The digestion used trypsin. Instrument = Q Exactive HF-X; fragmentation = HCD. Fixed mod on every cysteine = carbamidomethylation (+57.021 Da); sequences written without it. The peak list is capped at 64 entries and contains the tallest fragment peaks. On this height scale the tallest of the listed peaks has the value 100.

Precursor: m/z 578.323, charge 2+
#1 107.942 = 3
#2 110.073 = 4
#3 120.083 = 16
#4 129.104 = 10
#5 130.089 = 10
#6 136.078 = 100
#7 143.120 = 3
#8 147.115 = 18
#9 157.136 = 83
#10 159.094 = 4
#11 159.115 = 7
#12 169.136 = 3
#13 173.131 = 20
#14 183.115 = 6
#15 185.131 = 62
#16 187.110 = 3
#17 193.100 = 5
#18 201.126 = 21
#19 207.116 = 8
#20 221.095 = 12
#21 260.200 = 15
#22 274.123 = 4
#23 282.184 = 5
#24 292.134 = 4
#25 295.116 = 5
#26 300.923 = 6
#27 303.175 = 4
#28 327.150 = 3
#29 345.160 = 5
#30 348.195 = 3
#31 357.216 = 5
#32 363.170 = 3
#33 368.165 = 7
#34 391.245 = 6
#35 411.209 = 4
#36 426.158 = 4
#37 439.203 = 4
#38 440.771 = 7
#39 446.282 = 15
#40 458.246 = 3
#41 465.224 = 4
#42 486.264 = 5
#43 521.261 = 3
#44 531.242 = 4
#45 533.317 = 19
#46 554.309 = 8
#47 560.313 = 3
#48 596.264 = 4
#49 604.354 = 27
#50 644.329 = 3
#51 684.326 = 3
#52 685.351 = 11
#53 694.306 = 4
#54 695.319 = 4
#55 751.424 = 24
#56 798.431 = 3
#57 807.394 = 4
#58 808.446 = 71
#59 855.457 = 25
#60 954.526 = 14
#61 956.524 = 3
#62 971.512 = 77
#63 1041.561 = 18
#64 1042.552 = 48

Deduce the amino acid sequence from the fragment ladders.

For precursor m/z 578.323 and charge 2+: neutral mass 1154.631 Da.

y ladder from the C-terminus, baseline water + proton = 19.018:
y1 147.115: +128.097 = K
y2 260.200: +113.085 = L/I
y3 446.282: +186.082 = W
y4 533.317: +87.035 = S
y5 604.354: +71.037 = A
y6 751.424: +147.070 = F
y7 808.446: +57.022 = G
y8 971.512: +163.066 = Y
y9 1042.552: +71.040 = A
Step from the final y ion to the whole peptide (MH+): 113.09 = L/I

b ions in order from the N-terminus, measured from a proton (1.007):
b2 185.131: +184.124 = tentatively A + L/I, order unknown
b3 348.195: +163.064 = Y

Spectrum assigned to IAYGFASWLK (calc. 1154.612 Da). The masses do not tell L from I, so that choice is not read from the ladders.

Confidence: 99%
Marked peaks: [(136.078, "imm Y"), (157.136, "a2"), (971.512, "y8"), (808.446, "y7"), (185.131, "b2"), (1042.552, "y9"), (604.354, "y5"), (751.424, "y6"), (533.317, "y4"), (147.115, "y1"), (120.083, "imm F"), (260.200, "y2"), (446.282, "y3"), (221.095, "internal-YG"), (129.104, "y1-H2O"), (130.089, "y1-NH3"), (368.165, "internal-YGF"), (486.264, "y8++"), (193.100, "internal-YG-CO"), (345.160, "internal-ASW"), (292.134, "internal-AYG"), (274.123, "internal-SW"), (159.094, "imm W"), (439.203, "internal-AYGF"), (458.246, "internal-ASWL"), (327.150, "internal-ASW-H2O"), (363.170, "internal-GFAS"), (348.195, "b3")]
Probably co-isolated: ISVGIMYMIK [z=2] - b2 201.126, b4 357.216, y3 391.245, y4 554.309, y5 685.351, y6 798.431, y7 855.457, y8 954.526, y9 1041.561